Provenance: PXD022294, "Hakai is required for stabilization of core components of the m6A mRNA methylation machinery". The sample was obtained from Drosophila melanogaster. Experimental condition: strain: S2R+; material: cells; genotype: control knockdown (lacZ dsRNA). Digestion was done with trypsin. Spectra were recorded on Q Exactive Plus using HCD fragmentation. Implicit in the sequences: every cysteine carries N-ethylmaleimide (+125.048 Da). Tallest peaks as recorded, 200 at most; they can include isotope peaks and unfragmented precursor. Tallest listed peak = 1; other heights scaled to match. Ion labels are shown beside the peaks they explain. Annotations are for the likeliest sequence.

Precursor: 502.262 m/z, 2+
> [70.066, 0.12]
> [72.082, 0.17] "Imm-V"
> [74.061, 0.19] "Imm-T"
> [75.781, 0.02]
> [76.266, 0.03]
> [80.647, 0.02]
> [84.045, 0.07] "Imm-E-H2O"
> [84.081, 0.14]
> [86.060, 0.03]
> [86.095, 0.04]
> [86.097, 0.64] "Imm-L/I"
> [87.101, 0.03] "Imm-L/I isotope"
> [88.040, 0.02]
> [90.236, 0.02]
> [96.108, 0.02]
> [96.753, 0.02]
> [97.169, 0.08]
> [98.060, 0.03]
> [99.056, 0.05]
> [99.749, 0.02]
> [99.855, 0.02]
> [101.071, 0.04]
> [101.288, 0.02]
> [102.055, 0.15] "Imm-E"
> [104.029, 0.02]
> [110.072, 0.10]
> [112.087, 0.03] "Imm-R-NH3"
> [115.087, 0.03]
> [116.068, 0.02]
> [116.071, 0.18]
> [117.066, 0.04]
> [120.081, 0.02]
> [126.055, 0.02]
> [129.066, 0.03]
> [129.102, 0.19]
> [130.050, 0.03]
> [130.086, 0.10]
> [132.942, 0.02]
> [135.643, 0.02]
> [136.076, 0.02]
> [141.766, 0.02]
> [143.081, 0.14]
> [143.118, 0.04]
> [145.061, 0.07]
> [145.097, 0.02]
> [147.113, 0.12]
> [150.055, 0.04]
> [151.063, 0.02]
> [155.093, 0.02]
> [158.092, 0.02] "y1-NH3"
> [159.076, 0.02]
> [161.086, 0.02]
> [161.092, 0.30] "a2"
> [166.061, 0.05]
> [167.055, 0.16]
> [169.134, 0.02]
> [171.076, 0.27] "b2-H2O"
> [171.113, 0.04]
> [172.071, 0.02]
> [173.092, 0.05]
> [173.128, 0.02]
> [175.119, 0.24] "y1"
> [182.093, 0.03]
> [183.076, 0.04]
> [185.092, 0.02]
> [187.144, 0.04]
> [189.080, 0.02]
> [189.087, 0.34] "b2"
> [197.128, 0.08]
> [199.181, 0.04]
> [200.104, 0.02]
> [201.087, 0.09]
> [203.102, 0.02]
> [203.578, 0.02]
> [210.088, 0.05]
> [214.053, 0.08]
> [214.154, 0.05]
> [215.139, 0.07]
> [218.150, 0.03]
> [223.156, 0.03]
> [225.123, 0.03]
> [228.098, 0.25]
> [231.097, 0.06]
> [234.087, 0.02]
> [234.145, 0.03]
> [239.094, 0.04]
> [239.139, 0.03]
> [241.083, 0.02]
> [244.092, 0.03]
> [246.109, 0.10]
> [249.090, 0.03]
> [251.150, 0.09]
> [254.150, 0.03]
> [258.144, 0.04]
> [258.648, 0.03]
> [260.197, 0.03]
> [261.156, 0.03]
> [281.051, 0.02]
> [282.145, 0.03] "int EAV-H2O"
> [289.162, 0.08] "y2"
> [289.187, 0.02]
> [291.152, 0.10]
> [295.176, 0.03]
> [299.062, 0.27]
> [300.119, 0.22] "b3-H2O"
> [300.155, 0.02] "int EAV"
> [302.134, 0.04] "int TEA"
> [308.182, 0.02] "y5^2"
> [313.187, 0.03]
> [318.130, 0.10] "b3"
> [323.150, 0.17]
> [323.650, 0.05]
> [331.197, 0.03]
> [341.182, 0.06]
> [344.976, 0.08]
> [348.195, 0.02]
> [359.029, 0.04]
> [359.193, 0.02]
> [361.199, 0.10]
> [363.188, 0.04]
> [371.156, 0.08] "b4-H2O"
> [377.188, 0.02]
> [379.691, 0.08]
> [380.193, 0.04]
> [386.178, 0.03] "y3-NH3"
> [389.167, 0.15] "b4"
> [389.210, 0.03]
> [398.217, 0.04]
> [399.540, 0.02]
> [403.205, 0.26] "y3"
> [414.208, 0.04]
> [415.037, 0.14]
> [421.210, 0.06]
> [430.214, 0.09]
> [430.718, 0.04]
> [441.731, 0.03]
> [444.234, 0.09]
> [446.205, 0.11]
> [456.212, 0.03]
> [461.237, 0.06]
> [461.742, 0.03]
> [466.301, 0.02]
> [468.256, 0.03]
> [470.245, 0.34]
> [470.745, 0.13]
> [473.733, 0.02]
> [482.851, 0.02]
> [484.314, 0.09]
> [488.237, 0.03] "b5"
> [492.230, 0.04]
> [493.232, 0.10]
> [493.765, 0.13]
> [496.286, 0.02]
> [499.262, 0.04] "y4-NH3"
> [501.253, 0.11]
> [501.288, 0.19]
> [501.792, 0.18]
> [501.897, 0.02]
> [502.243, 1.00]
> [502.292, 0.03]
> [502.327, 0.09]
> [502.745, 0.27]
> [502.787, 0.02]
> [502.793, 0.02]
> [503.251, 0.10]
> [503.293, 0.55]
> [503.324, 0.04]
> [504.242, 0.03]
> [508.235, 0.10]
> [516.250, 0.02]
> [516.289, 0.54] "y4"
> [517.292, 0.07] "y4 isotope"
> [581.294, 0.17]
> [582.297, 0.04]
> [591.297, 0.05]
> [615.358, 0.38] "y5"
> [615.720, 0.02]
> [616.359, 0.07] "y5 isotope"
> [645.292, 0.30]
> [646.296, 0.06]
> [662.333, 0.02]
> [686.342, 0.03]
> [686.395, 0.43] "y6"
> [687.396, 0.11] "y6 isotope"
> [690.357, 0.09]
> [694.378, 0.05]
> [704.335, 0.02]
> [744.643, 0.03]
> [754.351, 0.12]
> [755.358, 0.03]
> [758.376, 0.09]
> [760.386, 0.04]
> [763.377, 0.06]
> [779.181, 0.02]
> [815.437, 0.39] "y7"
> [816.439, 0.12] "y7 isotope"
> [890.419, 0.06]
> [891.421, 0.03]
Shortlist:
* STEAVLNNR | 0.99
PTMs: none
Calculated mass: 1002.5094 Da
Source protein: Zinc finger protein swm (swm, Q9VIV2)
Organism: Drosophila melanogaster
Residues whose order the peaks leave open: S1-T2
Likely also present: GSTIHM(ox)WR (2+), giving b2 145.061, b3 246.109, b4 359.193, y2 361.199, y3 508.235, y4 645.292, y5 758.376